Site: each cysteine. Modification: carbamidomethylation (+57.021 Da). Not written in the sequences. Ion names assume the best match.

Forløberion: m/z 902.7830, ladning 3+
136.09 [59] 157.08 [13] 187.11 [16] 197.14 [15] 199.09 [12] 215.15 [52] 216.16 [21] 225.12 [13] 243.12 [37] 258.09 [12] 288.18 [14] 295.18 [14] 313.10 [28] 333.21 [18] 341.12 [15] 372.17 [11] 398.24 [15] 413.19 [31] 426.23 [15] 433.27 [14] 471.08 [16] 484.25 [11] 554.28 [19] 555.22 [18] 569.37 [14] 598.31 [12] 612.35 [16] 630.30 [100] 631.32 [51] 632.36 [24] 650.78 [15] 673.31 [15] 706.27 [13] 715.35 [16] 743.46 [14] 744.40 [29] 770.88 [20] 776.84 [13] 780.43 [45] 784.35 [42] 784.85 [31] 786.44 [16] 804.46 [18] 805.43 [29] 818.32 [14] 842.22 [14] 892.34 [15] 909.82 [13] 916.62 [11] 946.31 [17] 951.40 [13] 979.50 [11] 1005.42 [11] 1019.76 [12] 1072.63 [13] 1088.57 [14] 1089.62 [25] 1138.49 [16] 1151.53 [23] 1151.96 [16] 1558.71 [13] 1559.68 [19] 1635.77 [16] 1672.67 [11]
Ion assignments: imm(Y) = 136.09 | a2 = 215.15 | b2-H2O = 225.12 | b2 = 243.12 | y3 = 333.21 | y7^2 = 372.17 | y6-H2O = 612.35 | y6 = 630.30 | y6 M+1 = 631.32 | y7 = 743.46 | y14^2 = 818.32 | b9 = 1072.63 | b19^2 = 1138.49 | y20^2 = 1151.53
Top candidate: ELYPSQIQIHFADYEEIPTVDAK (confidence 90%)
PTMs: none | Elemental formula: C124H184N28O40 | Calculated mass: 2705.3225 Da | Precursor error: +1.7 ppm | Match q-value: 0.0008 | Protein: PilT protein-like (Tery_1195, Q116M2) | Species: Trichodesmium erythraeum | Neutral mass: 2705.327 Da

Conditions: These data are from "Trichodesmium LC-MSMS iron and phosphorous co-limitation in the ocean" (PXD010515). The sample comes from Trichodesmium erythraeum IMS101. Sample conditions: strain: IMS101. The peptides result from digestion with trypsin. Instrument for these spectra: Orbitrap Fusion. Expect fragment mass errors of up to 0.5 m/z.